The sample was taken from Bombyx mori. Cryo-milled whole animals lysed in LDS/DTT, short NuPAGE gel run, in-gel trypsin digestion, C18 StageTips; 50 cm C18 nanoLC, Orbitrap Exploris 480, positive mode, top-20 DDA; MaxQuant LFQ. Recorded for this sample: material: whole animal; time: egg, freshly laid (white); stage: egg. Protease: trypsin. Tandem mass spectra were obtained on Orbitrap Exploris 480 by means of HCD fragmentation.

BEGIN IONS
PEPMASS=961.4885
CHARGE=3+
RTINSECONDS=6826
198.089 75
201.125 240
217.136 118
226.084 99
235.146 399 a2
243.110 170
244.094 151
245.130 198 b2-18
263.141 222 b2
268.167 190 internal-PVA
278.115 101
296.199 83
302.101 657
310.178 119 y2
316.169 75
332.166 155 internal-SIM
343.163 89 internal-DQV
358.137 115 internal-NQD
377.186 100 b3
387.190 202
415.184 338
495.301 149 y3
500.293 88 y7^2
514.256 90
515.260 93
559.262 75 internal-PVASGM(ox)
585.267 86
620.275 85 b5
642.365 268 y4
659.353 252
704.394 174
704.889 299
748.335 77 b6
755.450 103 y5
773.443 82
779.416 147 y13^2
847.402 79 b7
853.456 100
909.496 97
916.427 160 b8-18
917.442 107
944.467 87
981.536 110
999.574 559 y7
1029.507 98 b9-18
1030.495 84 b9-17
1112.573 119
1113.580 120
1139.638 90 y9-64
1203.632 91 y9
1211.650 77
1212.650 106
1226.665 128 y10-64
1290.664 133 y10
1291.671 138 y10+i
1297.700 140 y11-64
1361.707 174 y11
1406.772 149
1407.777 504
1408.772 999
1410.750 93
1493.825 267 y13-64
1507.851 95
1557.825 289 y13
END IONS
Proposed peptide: VYNQDQVSIMFPVASGM(ox)PFIFK(cam)YK (0.90)
PTMs: oxidation on M17 and carbamidomethylation on K22; Elemental formula: C135H200N30O36S2; Monoisotopic mass: 2881.4183 Da; Precursor mass error: +8.8 ppm; Measured neutral mass: 2881.444 Da